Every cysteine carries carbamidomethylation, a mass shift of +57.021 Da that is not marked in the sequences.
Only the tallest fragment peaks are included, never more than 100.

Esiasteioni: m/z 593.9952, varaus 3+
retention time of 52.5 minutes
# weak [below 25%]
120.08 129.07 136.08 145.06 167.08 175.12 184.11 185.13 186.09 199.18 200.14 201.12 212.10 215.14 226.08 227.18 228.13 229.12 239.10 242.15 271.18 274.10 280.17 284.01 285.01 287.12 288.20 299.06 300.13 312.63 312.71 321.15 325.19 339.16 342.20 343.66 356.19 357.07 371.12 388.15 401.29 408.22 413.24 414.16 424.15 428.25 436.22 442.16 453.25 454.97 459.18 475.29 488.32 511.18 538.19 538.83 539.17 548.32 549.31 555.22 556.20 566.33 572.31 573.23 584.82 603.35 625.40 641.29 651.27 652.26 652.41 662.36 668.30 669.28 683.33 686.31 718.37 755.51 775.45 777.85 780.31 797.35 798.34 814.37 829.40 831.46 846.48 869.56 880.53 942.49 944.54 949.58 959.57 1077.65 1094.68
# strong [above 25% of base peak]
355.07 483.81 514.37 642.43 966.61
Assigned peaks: 145.06 [b2]; 175.12 [y1]; 184.11 [internal PN-28]; 186.09 [internal NA]; 199.18 [internal LI-28]; 200.14 [internal NI-28]; 212.10 [internal PN]; 227.18 [internal LI]; 228.13 [internal NI]; 242.15 [internal IQ]; 271.18 [y2-17]; 274.10 [b3]; 288.20 [y2]; 300.13 [internal NAN]; 325.19 [internal PNI]; 371.12 [b4-17]; 388.15 [b4]; 401.29 [y3]; 442.16 [b5-17]; 453.25 [internal NIQP]; 459.18 [b5]; 475.29 [y8-17^2+]; 483.81 [y8^2+]; 514.37 [y4]; 555.22 [b6-18]; 556.20 [b6-17]; 566.33 [internal PNIQL]; 573.23 [b6]; 625.40 [y5-17]; 642.43 [y5]; 668.30 [b7-18]; 669.28 [b7-17]; 686.31 [b7]; 755.51 [y6]; 797.35 [b8-17]; 814.37 [b8]; 869.56 [y7]; 949.58 [y8-17]; 966.61 [y8]; 1077.65 [y9-17]
Call: SGENANIQPNIQLILR
Est. probability: 0.99
Mods: none
Theoretical neutral mass: 1778.9639 Da
Precursor error: -0.1 ppm
Intensity explained: 59%
Cleavages seen: 14 of 15
Precursor neutral mass: 1778.964 Da
Order not shown by the fragments: S1-G2
Another precursor seems to contribute: QNLLDDLVTR, 2+, precursor 593.82. Ions: 356.19 [b3]; 488.32 [y4]; 603.35 [y5]; 718.37 [y6]; 831.46 [y7]; 944.54 [y8]

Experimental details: Sampled organism(s): Homo sapiens. enzyme=trypsin. Fragmentation = HCD.